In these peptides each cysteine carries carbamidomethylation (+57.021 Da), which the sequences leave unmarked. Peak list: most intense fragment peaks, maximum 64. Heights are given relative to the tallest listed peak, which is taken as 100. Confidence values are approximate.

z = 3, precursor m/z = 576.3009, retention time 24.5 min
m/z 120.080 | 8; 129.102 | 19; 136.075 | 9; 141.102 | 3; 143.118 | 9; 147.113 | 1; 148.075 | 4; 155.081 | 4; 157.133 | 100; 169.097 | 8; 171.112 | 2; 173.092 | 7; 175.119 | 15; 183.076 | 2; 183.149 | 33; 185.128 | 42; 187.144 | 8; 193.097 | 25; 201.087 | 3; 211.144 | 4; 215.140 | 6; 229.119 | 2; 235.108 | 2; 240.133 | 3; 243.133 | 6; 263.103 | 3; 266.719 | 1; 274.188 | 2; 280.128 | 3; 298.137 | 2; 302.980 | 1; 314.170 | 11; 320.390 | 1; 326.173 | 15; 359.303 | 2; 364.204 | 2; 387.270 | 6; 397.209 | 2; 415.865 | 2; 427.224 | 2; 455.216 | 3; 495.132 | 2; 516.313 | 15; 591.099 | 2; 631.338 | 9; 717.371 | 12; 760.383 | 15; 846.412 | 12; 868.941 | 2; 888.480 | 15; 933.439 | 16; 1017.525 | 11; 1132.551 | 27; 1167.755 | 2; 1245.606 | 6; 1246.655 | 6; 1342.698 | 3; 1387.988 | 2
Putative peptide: ALEAPIDEKEDELVR [firm, 99%]
Formula: C74H123N19O28
Cleavages seen: 12 of 14
Organism: Helicobacter pylori
Measured neutral mass: 1725.881 Da
Identified fragments:
int(AP-CO)	141.102
a2	157.133
int(AP)	169.097
int(EA-CO)	173.092
y1	175.119
int(EA-H2O)	183.076
int(PI-CO)	183.149
b2	185.128
int(EA)	201.087
int(PI)	211.144
int(LE-CO)	215.140
int(ID)	229.119
int(LE)	243.133
y2	274.188
int(EAP-H2O)	280.128
int(EAP)	298.137
b3	314.170
int(PID)	326.173
y3	387.270
int(APID)	397.209
int(PIDE)	455.216
y4	516.313
y5	631.338
y6	760.383
y7	888.480
y8	1017.525
y9	1132.551
y11	1342.698

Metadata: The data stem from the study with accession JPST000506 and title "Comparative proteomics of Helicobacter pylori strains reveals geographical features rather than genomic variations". The enzyme used for digestion was trypsin.